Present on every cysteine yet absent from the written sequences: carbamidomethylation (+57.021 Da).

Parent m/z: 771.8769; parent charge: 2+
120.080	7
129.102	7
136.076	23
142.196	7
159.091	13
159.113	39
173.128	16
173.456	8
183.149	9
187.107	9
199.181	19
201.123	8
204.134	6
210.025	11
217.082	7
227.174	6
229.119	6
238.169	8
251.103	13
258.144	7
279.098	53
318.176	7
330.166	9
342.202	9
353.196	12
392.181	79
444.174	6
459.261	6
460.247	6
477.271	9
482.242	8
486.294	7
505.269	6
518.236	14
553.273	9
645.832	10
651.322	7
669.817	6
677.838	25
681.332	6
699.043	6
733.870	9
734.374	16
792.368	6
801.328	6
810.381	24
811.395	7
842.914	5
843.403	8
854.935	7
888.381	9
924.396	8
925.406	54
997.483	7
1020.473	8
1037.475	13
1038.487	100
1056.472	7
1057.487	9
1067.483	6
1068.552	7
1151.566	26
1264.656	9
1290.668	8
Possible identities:
#1 YDLILDEQAEDSK[+4.0251], probability 0.99
Theoretical neutral mass: 1541.7399 Da; Precursor mass error: -0.4 ppm; Share of listed intensity explained: 57%; Bonds covered: 10 of 12; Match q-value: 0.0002; From protein: Peptidyl-prolyl cis-trans isomerase-like 4 (PPIL4, Q8WUA2); Protein positions: 363-375; Taxon: Homo sapiens; Precursor neutral mass: 1541.739 Da; Order not fixed by the main ion series: Y1-D2, S12-K13
Fragment annotation:
immonium Y	136.076
internal LI-CO	199.181
internal DL-CO	201.123
internal LI	227.174
internal DL	229.119
y2	238.169
a2	251.103
b2	279.098
internal DLI	342.202
y3	353.196
b3	392.181
internal DEQA	444.174
a4	477.271
y4	482.242
b4	505.269
y5	553.273
y6	681.332
y7-H2O	792.368
y7	810.381
y8	925.406
y9-H2O	1020.473
y9	1038.487
y10	1151.566
y11	1264.656

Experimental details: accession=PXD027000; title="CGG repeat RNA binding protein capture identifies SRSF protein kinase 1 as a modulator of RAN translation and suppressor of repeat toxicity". The sample comes from Homo sapiens. Recorded for this sample: strain: HEK293T; material: cells; extract: FLAG pull-down of PP7-tagged RNA. Protease: trypsin. MS/MS on Orbitrap Fusion, fragmentation by HCD.